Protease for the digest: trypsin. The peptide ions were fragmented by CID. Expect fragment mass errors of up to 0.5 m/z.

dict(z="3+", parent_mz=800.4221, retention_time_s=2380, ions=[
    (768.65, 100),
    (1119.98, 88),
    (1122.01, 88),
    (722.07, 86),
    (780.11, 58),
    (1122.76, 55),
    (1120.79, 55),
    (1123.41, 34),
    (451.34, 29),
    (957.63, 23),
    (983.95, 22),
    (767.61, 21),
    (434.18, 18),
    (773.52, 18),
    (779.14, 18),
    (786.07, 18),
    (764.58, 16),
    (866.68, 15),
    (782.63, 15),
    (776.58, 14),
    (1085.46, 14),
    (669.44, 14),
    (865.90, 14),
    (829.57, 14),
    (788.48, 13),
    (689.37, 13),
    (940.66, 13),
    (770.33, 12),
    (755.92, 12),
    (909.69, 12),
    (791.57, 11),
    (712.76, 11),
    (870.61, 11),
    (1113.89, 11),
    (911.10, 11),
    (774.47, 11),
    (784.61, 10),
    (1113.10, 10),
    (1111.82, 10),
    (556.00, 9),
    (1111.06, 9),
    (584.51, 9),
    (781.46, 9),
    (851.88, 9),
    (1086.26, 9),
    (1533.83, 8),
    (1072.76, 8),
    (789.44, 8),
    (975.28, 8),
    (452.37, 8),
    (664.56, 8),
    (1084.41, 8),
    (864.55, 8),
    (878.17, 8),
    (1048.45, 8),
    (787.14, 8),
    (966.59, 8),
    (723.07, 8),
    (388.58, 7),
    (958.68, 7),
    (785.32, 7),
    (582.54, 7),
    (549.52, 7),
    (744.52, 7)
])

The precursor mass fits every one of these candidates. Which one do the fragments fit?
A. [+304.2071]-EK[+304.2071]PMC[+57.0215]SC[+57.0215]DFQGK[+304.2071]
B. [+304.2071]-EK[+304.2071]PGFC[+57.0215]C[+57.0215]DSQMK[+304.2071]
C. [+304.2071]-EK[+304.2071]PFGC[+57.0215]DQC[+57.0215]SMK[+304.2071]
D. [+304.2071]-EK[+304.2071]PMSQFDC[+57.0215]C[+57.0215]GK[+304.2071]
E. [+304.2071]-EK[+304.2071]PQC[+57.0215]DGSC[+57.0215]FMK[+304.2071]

Answer: C
Matched b and y ions by option: 7 for A, 13 for B, 20 for C, 8 for D and 11 for E.

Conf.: 99%
Peak labels: [(722.07, "b7^2"), (451.34, "y1"), (957.63, "y5"), (983.95, "y11^2"), (767.61, "y10^2"), (434.18, "b1 or b2^2"), (786.07, "b8^2"), (866.68, "b2"), (669.44, "y3"), (865.90, "b9^2"), (829.57, "y4"), (909.69, "b10^2"), (556.00, "b4^2"), (584.51, "b5^2"), (1533.83, "y10"), (1072.76, "y6"), (975.28, "b11^2"), (452.37, "y1 iso1"), (664.56, "b6^2"), (958.68, "y5 iso1"), (582.54, "y2")]